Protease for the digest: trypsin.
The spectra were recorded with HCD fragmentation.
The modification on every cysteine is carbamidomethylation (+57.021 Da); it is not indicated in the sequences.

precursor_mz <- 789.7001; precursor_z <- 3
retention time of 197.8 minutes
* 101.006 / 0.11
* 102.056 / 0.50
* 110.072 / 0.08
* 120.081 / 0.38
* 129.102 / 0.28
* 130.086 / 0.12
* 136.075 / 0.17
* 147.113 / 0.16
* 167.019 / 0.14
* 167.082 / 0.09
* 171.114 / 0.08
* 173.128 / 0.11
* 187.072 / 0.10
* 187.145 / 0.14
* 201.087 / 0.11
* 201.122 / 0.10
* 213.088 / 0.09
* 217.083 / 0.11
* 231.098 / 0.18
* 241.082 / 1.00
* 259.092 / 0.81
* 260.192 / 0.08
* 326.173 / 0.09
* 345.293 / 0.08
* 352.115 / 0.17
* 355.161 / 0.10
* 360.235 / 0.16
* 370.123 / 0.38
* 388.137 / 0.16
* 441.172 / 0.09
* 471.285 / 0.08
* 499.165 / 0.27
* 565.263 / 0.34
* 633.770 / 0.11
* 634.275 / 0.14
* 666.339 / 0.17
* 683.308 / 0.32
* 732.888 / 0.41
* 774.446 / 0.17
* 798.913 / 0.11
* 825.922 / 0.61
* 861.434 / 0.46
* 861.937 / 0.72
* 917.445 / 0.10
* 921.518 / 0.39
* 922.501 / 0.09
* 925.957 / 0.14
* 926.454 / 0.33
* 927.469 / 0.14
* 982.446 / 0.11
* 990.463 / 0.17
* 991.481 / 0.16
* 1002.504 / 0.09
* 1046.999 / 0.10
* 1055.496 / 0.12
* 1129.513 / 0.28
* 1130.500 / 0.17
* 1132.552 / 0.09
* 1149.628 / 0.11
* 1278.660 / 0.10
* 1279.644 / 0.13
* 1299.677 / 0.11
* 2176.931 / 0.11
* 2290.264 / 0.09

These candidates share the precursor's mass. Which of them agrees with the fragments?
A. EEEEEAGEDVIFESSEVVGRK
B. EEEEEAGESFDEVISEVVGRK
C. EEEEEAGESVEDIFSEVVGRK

C, which is EEEEEAGESVEDIFSEVVGRK.

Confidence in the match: very high
What each peak is: 241.08 is b2-H2O | 259.09 is b2 | 861.94 is y16 2+ isotope | 825.92 is y15 2+ | 102.06 is a1 | 861.43 is y16 2+ | 732.89 is y13 2+ | 921.52 is y8 | 370.12 is b3-H2O | 120.08 is F immonium | 129.10 is y1-H2O | 499.17 is b4-H2O | 231.10 is a2 | 774.45 is y7 | 990.46 is y18 2+ | 147.11 is y1 | 388.14 is b3 | 360.24 is y3 | 925.96 is y17 2+ | 130.09 is y1-NH3 | 1149.63 is y10 | 217.08 is int ES | 201.09 is int EA | 1278.66 is y11 | 187.07 is int GE | 917.45 is y17-NH3 2+